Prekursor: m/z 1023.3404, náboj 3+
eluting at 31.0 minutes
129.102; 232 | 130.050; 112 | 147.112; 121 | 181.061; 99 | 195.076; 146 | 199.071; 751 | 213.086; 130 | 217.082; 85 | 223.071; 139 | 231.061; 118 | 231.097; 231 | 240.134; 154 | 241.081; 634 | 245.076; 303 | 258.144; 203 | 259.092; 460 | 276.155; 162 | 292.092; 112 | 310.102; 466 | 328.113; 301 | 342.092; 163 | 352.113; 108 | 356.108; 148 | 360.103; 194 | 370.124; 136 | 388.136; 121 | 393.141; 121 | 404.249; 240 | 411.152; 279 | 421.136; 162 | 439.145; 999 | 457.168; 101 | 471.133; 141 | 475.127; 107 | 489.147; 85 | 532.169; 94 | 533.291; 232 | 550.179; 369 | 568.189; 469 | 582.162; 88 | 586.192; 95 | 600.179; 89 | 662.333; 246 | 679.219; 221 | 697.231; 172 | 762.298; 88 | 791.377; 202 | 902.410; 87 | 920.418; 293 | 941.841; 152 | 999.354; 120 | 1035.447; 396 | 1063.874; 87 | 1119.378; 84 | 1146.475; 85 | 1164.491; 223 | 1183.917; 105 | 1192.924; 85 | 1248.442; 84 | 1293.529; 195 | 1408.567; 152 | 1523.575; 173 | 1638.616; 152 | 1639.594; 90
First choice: EES(ph)EEEEEDDEDDDEEDEEEEKEK 99%
Molecular formula: C114H167N26O71P | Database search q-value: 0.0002 | Neutral mass: 3066.999 Da | Order taken from the database: S3-E5, D10-E11
Fragment assignments:
241.081 → b2-H2O
259.092 → b2
1035.447 → y8
245.076 → internal ED
328.113 → b3-H3PO4
920.418 → y7
662.333 → y5
404.249 → y3
129.102 → y1-H2O
533.291 → y4
231.097 → a2
1164.491 → y9
258.144 → y2-H2O
791.377 → y6
1293.529 → y10
360.103 → internal EDD
1523.575 → y12
342.092 → internal EDD-H2O
276.155 → y2
1408.567 → y11
1638.616 → y13
941.841 → y15²⁺
370.124 → internal EEE-H2O
147.112 → y1
388.136 → internal EEE
999.354 → y16²⁺
231.061 → internal DD
475.127 → internal DDED
1183.917 → y19-H2O²⁺
586.192 → b5-H3PO4
762.298 → y12²⁺
1063.874 → y17²⁺
902.410 → y7-H2O
1192.924 → y19²⁺
1146.475 → y9-H2O
217.082 → internal ED-CO
489.147 → internal EEDD
1248.442 → y20-H2O²⁺

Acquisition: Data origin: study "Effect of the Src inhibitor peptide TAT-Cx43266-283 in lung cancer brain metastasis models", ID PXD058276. The sample under study is from Mus musculus. Conditions of this sample: extract: phosphopeptides (titanium dioxide enrichment). Enzyme: trypsin. Recorded on Q Exactive.